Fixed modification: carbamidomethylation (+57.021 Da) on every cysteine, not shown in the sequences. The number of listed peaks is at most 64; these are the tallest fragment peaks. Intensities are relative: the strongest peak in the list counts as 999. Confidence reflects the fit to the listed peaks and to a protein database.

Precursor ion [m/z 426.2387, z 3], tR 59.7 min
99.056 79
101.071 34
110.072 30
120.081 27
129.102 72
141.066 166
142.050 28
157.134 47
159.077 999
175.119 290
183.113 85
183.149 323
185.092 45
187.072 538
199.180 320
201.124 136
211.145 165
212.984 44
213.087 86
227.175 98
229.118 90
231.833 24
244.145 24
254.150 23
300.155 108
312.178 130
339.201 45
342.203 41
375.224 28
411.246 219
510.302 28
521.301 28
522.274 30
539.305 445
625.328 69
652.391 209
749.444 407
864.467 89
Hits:
1. DALLDPLQVHR, probability 0.99
Mods: none
Formula: C56H93N17O17
Monoisotopic mass: 1275.6935 Da
Mass error: +0.6 ppm
Cleavages seen: 9 of 10
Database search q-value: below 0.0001
Measured neutral mass: 1275.694 Da
Peaks accounted for:
Q immonium: 101.071
H immonium: 110.072
a2: 159.077
y1: 175.119
internal PL-CO: 183.149
internal DP-CO: 185.092
b2: 187.072
internal LL-CO: 199.180
internal LD-CO: 201.124
internal PL: 211.145
internal DP: 213.087
internal LL: 227.175
internal LD: 229.118
b3: 300.155
y2: 312.178
internal PLQ: 339.201
internal LLD: 342.203
y6²⁺: 375.224
y3: 411.246
y4-NH3: 522.274
y4: 539.305
b6: 625.328
y5: 652.391
y6: 749.444
y7: 864.467

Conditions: The sample was prepared from Microbacterium sp. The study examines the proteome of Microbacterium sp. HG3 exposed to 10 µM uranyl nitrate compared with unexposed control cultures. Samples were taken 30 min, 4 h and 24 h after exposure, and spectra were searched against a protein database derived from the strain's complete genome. Protein cleavage by trypsin. MS/MS acquired on Q Exactive HF.